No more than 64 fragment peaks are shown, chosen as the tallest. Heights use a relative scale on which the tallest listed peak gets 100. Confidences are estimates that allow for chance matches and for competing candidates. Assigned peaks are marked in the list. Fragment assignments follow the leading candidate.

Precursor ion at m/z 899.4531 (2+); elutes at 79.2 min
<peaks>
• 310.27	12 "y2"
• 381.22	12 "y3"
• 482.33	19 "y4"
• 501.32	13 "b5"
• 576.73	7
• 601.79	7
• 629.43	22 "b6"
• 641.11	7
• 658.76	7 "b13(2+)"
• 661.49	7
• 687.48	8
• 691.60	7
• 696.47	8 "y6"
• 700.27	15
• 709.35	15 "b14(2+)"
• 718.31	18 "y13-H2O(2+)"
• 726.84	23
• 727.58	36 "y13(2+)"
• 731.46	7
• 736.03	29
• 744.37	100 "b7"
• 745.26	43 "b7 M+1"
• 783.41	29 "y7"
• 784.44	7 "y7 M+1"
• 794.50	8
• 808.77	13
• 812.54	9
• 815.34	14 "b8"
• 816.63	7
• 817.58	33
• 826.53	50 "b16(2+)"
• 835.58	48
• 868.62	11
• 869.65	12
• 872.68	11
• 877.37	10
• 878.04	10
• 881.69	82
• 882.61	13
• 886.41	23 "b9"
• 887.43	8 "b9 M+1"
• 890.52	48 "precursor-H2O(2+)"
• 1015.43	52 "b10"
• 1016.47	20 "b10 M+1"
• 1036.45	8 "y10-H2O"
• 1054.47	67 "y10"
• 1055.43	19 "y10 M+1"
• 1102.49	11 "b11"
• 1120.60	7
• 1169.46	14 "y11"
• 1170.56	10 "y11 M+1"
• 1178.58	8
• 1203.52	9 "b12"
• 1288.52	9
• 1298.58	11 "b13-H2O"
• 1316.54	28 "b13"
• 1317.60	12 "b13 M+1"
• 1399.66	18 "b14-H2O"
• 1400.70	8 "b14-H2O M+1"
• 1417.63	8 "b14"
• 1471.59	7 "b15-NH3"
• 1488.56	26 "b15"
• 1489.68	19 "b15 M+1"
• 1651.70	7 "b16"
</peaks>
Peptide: SGAERKDAAESTLTAYK
Probability correct: 99%
Competing matches: none
Modifications: none
Elemental formula: C75H124N22O29
Monoisotopic mass: 1796.8905 Da
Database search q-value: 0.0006

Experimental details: The sample derives from Lathyrus oleraceus. The proteins underwent trypsin digestion. Note that the data were acquired on LTQ Orbitrap with CID fragmentation. Expect fragment mass errors of up to 0.5 m/z.